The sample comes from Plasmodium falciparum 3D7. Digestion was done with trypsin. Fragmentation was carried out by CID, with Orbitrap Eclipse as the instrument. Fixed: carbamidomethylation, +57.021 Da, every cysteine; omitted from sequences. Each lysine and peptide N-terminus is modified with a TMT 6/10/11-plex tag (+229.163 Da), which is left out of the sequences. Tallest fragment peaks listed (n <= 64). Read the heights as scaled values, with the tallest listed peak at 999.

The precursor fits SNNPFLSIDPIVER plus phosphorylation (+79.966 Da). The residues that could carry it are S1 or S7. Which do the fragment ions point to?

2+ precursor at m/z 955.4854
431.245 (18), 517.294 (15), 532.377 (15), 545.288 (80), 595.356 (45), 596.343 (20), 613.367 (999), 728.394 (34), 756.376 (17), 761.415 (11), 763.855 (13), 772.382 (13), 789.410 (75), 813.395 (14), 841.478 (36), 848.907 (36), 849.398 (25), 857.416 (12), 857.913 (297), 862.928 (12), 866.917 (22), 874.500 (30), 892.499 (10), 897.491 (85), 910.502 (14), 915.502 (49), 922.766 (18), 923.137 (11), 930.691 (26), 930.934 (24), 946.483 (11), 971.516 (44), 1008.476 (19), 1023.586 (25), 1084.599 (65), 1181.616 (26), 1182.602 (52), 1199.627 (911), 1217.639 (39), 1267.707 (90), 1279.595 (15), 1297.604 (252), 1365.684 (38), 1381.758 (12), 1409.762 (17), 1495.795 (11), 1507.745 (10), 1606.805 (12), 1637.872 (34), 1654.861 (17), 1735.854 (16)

Site assignment: S7 (SNNPFLS(ph)IDPIVER). There is a fit between b3 at 545.288, b5 at 789.410 and y11 at 1365.684 and S7, and none between b3 at 545.288, b5 at 789.410 and y11 at 1365.684 and S1.

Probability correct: 0.99
Explained peaks: b2 at 431.245; a3 at 517.294; b3 at 545.288; y5-H2O at 595.356; y5-NH3 at 596.343; y5 at 613.367; y6 at 728.394; a5 at 761.415; b5-NH3 at 772.382; b5 at 789.410; y7 at 841.478; y8-H3PO4 at 910.502; prec-H2O²⁺ at 946.483; b7-H3PO4 at 971.516; y8 at 1008.476; y9-H3PO4 at 1023.586; b8-H3PO4 at 1084.599; b9-H3PO4 at 1199.627; y11-H3PO4 at 1267.707; b9-H2O at 1279.595; b9 at 1297.604; y11 at 1365.684; y12-H3PO4 at 1381.758; b11-H3PO4 at 1409.762; y13-H3PO4 at 1495.795; b11 at 1507.745; b12 at 1606.805; b13-H3PO4 at 1637.872; b13 at 1735.854